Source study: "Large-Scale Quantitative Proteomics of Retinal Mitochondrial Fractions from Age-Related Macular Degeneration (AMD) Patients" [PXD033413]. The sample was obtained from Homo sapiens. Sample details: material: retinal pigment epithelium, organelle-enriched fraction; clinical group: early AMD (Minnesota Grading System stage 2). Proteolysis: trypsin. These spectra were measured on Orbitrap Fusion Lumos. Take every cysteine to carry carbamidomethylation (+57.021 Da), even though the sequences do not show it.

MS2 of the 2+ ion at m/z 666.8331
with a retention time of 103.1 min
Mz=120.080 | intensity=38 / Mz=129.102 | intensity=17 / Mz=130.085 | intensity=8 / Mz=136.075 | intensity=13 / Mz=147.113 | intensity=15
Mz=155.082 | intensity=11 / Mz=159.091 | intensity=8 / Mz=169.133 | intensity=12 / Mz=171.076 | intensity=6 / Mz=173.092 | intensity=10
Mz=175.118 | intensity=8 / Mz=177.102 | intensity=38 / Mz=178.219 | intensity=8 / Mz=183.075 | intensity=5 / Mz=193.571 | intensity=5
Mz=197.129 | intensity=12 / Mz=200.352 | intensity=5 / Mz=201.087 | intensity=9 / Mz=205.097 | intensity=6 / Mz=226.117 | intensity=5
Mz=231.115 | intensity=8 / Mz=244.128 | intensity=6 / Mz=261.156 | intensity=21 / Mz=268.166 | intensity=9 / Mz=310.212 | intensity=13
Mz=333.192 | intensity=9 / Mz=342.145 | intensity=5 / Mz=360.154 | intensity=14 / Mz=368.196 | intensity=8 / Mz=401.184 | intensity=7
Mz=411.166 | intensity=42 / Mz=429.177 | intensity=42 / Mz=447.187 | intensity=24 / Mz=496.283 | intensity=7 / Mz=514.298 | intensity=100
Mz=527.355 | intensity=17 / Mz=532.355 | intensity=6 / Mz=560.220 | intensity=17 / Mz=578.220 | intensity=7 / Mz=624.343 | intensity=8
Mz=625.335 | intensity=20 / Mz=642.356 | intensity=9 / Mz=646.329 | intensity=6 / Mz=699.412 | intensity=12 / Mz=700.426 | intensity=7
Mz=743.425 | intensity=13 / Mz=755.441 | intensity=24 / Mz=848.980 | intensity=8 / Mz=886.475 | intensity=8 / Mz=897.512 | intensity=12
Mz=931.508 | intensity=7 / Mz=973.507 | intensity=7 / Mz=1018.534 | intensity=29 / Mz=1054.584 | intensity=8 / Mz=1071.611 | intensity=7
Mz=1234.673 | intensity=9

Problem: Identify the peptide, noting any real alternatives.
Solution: (-17.03)-QFTSMLQPGVNK
How sure: secure

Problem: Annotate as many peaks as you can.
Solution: imm(F) 120.08, y1-18 129.10, y1-17 130.09, y1 147.11, int PG 155.08, int QP 226.12, a2 231.12, y2-17 244.13, y2 261.16, b3-18 342.15, b3 360.15, b4-18 429.18, b4 447.19, y5 514.30, b5-18 560.22, b5 578.22, y6-17 625.34, y6 642.36, y7 755.44, y8 886.48, y9 973.51

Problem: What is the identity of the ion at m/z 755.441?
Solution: It is y7 at m/z 755.441: the last 7 residues (LQPGVNK), charge 1+.

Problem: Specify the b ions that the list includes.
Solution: b3, b4 and b5.